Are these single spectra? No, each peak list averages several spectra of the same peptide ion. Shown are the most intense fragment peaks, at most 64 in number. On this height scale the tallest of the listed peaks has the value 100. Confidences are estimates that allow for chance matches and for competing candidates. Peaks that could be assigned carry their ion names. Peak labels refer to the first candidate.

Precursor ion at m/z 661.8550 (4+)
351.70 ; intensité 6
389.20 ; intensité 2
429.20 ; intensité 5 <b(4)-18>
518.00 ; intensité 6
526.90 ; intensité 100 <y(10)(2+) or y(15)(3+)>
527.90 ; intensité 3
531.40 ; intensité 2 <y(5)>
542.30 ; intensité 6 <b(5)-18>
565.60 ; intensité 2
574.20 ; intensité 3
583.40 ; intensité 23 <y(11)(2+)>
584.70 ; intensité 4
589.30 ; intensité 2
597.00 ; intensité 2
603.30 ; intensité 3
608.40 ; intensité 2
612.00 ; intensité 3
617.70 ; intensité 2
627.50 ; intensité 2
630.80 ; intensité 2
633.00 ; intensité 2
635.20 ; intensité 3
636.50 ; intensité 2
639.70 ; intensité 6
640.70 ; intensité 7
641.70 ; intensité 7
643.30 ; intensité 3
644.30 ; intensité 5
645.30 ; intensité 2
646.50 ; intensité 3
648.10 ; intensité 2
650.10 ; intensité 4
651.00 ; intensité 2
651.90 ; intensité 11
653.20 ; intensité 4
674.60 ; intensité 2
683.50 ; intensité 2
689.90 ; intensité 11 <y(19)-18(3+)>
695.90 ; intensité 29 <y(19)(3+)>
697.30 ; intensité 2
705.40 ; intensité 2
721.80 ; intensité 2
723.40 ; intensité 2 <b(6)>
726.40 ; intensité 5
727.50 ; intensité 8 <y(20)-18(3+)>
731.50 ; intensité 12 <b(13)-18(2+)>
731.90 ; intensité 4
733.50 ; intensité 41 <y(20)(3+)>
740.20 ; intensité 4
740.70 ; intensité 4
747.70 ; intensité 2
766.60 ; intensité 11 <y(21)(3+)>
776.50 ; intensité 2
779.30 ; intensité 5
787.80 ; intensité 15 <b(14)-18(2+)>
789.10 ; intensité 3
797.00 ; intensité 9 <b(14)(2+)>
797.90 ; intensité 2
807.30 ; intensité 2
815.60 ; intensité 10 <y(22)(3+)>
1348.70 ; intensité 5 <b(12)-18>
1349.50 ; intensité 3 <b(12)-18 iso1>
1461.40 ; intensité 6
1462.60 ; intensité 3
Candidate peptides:
#1 EAFVLYDIDKDGLIPTSHVGSVLR | 99%
Chemical formula: C120H190N30O37
Calculated mass: 2643.3908 Da
Protein match: Myosin 1 light chain cam2 (cam2, O14008)
Organism: Schizosaccharomyces pombe
Order not shown by the fragments: E1-A2, D7-L13, P15-V19, G20-R24

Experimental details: This sample is of Schizosaccharomyces pombe origin. The fragmentation method was CID. Fragment masses are of low resolution, good to about 0.5 m/z.